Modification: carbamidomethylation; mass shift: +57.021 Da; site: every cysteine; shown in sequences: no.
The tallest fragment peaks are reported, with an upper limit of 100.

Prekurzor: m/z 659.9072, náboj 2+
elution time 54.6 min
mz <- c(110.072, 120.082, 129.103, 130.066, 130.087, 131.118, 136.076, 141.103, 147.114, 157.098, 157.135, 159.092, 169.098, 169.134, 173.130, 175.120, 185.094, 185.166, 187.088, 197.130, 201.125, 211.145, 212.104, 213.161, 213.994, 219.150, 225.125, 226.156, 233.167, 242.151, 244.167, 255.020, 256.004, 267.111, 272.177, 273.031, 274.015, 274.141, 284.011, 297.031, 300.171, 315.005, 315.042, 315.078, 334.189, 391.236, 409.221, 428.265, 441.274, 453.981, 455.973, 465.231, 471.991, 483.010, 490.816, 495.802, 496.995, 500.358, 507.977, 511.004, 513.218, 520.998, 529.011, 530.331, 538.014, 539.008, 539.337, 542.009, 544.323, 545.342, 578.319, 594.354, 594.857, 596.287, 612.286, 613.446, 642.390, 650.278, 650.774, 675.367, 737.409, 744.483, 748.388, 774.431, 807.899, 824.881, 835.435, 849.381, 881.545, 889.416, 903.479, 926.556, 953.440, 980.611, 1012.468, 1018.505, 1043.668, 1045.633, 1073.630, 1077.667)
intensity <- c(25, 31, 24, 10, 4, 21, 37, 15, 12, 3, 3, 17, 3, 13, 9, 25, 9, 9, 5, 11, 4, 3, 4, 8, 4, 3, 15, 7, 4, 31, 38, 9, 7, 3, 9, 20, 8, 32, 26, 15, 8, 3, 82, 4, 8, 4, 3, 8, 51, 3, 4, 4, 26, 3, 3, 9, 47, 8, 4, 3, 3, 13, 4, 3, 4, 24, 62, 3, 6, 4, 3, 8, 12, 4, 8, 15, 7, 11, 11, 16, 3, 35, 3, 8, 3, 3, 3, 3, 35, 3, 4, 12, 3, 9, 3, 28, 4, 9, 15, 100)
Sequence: LQPVHMILVLR
Chance of being right: 99%
Other possibilities: nothing close
Chemical formula: C61H107N17O13S
Calculated mass: 1317.7955 Da
Precursor mass error: +3.3 ppm
From protein: Coatomer subunit alpha (COPA, P53621)
Species: Homo sapiens
Precursor neutral mass: 1317.800 Da
Order taken from the database: L1-Q2, L8-L10
Ions assigned: immonium H (110.07); y_1 (175.12); b_2-NH3 (225.13); b_2 (242.15); int(PVH) (334.19); y_7 2+ (441.27); int(PVHM) (465.23); y_4 (500.36); y_9 2+ (539.34); int(PVHMI) (578.32); y_10-NH3 2+ (594.86); y_5 (613.45); y_6 (744.48); y_7 (881.55); y_8 (980.61); y_9 (1077.67)

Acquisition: Species sampled: Homo sapiens. Fragmentation technique: HCD.